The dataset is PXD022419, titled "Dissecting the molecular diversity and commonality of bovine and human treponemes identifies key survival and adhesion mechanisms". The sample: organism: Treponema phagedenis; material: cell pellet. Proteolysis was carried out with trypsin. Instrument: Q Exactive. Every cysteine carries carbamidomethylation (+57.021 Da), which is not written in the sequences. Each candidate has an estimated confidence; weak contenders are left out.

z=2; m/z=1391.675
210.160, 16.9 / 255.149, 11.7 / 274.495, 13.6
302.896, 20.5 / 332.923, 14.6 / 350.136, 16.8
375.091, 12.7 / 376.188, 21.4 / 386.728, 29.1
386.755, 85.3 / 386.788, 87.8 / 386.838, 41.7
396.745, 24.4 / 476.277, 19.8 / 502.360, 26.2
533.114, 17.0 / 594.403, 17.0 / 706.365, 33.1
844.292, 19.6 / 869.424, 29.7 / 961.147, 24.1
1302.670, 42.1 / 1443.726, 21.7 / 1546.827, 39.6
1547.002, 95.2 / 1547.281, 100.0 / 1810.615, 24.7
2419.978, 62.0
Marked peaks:
| m/z | ion |
|---|---|
| 476.28 | y4 |
| 706.37 | y6 |
| 869.42 | y7 |
| 1443.73 | y13 |
| 376.19 | b3 |
Peptide call: FLDAYAGLEEETAAFTALYTELSEK
Probability: 60%
Not ruled out: none
Neutral mass: 2781.335 Da